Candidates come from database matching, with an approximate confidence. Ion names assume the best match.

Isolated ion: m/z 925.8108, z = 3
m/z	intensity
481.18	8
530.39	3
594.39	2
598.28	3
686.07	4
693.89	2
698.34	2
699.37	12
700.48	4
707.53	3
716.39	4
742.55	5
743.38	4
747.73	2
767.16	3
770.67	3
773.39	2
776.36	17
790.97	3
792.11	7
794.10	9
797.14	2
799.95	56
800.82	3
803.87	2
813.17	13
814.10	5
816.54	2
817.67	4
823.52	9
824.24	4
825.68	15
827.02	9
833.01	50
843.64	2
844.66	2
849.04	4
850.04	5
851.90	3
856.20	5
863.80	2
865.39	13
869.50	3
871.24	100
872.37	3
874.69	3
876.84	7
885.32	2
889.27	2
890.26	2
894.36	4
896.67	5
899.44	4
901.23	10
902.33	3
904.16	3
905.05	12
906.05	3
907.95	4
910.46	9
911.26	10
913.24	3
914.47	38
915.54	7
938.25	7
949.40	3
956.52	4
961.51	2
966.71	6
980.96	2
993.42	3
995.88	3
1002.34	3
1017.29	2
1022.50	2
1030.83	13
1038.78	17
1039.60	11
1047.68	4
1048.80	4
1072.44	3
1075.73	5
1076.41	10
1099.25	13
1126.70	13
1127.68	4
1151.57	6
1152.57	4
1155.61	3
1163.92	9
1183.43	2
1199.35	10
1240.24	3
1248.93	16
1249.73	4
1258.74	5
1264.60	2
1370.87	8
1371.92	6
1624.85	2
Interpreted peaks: 716.39 is y(6) | 901.23 is y(8) +GQ | 1151.57 is y(10) +IH | 1264.60 is y(11) +I | 825.68 is y(15)^2+ | 914.47 is b(7) | 1126.70 is b(9) +PD | 1624.85 is b(14) | 813.17 is b(14)^2+ | 1030.83 is b(18)^2+ | 1099.25 is b(19)^2+ +H | 1163.92 is b(20)^2+ +E | 776.36 is b(20)^3+ | 1199.35 is b(21)^2+ +A | 799.95 is b(21)^3+ | 1248.93 is b(22)^2+ +V | 833.01 is b(22)^3+ | 871.24 is b(23)^3+ +N | 698.34 is y(6)-18 | 699.37 is b(4) or b(12)^2+ | 1038.78 is y(20)^2+ or y(9) | 902.33 is y(8) M+1 | 915.54 is b(7) M+1 | 1127.68 is b(9) M+1 | 1152.57 is y(10) M+1
Top candidate: [TMT6plex]-LLQDSGAPDGTLNIIHGQHEAVNF - confident
PTMs: a TMT 6/10/11-plex tag on the N-terminus | Theoretical neutral mass: 2774.4190 Da | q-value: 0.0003 | Taxon: Rattus norvegicus | Cleavage: one end was not made by the enzyme

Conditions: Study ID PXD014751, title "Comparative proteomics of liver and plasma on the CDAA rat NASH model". The sample material stems from Rattus norvegicus. Recorded for this sample: strain: Han Wistar (RjHan:WI); time: 12 weeks on diet; diet: CDAA and CSAA animals mixed in one TMT plex. Digestion was done with trypsin. Instrument and fragmentation method: Orbitrap Fusion Lumos, CID. Fragment m/z values are accurate only to about 0.5.